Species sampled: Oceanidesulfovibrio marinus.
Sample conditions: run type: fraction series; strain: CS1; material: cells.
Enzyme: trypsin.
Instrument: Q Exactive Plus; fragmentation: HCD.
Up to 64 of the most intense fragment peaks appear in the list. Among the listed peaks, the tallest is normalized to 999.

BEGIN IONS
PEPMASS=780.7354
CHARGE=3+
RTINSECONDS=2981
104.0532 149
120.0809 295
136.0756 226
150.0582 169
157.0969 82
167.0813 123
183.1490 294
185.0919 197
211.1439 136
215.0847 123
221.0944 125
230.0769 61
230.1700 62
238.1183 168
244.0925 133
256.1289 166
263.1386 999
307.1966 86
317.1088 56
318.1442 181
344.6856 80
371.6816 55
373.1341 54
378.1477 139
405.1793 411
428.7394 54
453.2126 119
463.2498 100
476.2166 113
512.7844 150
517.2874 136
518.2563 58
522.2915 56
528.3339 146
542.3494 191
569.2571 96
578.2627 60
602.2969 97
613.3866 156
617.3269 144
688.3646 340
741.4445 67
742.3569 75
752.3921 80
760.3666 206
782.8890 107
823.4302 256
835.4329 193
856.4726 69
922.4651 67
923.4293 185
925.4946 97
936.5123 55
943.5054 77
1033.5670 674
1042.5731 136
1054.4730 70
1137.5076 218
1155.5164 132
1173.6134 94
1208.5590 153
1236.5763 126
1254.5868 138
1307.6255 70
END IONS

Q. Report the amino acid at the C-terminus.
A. Arginine, written R.

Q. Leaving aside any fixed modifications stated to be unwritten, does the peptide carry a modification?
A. Modified: yes (a TMT 6/10/11-plex tag on the N-terminus and carbamidomethylation on C3).

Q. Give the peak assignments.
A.
y6: 752.3921
y7 +A: 823.4302
y8 +I: 936.5123
y9 +P: 1033.5670
y9++: 517.2874
b3 +(tmt)-AGC(cam): 518.2563
b4 +V: 617.3269
b5 +A: 688.3646
b6 +F: 835.4329
b7 +S: 922.4651
b10 +NDG: 1208.5590
b11 +V: 1307.6255
int SND: 317.1088
F immonium: 120.0809
whole tag: 230.1700

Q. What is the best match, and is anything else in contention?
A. (tmt)-AGC(cam)VAFSNDGVPIASTELFR
Est. probability: 99%

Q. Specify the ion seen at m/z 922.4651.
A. m/z 922.4651, ion b7, the first 7 residues (AGCVAFS), charge 1+.

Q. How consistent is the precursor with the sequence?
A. Computed m/z 780.7334, giving +2.6 ppm error.

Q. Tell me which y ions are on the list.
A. y6, y7, y8 and y9.